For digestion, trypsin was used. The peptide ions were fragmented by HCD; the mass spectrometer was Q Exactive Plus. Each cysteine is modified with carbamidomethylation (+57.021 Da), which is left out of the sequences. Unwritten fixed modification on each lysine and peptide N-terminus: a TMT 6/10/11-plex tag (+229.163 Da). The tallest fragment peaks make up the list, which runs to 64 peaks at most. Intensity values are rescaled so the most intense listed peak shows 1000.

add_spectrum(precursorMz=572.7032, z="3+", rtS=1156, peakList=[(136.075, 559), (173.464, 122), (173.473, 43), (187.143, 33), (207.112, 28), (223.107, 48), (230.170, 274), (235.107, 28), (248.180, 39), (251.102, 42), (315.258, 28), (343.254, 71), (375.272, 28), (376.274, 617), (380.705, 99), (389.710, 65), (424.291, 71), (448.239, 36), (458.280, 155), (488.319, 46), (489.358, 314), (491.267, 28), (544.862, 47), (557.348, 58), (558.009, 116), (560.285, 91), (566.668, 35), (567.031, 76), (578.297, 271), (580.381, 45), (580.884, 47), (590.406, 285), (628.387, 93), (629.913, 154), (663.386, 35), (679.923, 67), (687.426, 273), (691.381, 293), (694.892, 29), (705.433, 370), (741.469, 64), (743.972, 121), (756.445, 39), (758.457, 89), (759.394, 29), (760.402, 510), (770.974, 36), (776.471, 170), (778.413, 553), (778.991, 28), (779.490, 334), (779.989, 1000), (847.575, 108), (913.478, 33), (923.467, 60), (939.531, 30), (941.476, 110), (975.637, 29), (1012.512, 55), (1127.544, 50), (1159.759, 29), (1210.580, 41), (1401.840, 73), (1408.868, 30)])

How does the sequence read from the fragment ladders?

Given a precursor m/z of 572.7032 and a charge of 3+, the neutral mass equals 1715.088 Da.

y fragments, read from the C-terminus, starting with one water and one proton (19.018):
y1 376.274: +357.256 = K(+229.16)
y ion 847.575: +471.301 = a gap that may be K(+229.16) + N (this step gives no order)
y ion 975.637: +128.062 = Q
y ion 1159.759: +184.122 = a gap that may be A + L/I (this step gives no order)
Step from the last y ion to MH+: 556.34 = an open gap

b ladder as read from the N-terminus, with a proton (1.007) as the base:
b1 343.254: +342.247 = L/I with the terminal +229.16
b2 458.280: +115.026 = D
b3 557.348: +99.068 = V
b4 628.387: +71.039 = A
b5 741.469: +113.082 = L/I

That gives LDVALQ(471.301 Da)K; these steps do not settle the rest. Each L may be isoleucine.

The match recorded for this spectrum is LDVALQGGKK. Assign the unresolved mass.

GGK(tmt) accounts for the 471.301 gap (calc. 471.301).
The whole peptide comes to 1715.091 Da, against 1715.088 measured.

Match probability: 0.99
Annotated peaks:
cleaved tag 230.170
a1 315.258
b1 343.254
y1 376.274
y4(2+) 424.291
b2 458.280
y5(2+) 488.319
y6(2+) 544.862
b3 557.348
p-NH3(3+) 567.031
y7(2+) 580.381
y7(2+) iso1 580.884
b4 628.387
y8(2+) 629.913
y9(2+) 687.426
b5 741.469
y4 847.575
y5 975.637
y7 1159.759